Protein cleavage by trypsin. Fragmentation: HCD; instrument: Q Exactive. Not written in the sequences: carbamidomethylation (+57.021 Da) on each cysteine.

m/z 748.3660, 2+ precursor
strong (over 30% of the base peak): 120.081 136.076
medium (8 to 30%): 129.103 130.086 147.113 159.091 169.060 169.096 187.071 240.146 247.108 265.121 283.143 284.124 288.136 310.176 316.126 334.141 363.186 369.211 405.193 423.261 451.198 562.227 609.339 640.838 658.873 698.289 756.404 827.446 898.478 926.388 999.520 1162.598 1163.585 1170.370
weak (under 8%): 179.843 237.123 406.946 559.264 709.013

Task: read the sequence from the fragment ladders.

The precursor ion at m/z 748.3660 carries charge 2+, so its neutral mass is 1494.717 Da.

y series (read from the C-terminus; start 19.018, water plus a proton):
y1 147.113: +128.095 = K
y2 310.176: +163.063 = Y
y3 423.261: +113.085 = L/I
y4 609.339: +186.078 = W
y5 756.404: +147.065 = F
y6 827.446: +71.042 = A
y7 898.478: +71.032 = A
y8 999.520: +101.042 = T
y9 1162.598: +163.078 = Y
From the last y ion to the whole peptide (MH+): 333.13 = a gap that may be M(+15.99) + W (this step gives no order)

Reading the b ions from the N-terminus, with a proton (1.007) as the start:
b ion 187.071: +186.064 = a gap that may be W, or A + D, or E + G (this step gives no order)
b ion 334.141: +147.070 = F

These singly charged ions give only part of the sequence: [186.064]FYTAAFWLYK. Any L could be I.

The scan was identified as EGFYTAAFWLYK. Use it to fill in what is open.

186.064: EG, 186.064 by calculation
The peptide's calculated mass is 1494.718 Da.

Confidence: firm, 99%
Peak assignments: 120.081 F immonium, 129.103 y1-H2O, 130.086 y1-NH3, 136.076 Y immonium, 147.113 y1, 159.091 W immonium, 169.060 b2-H2O, 187.071 b2, 237.123 internal YT-CO, 247.108 internal YT-H2O, 265.121 internal YT, 310.176 y2, 316.126 b3-H2O, 334.141 b3, 405.193 internal AFW, 423.261 y3, 609.339 y4, 756.404 y5, 827.446 y6, 898.478 y7, 999.520 y8, 1162.598 y9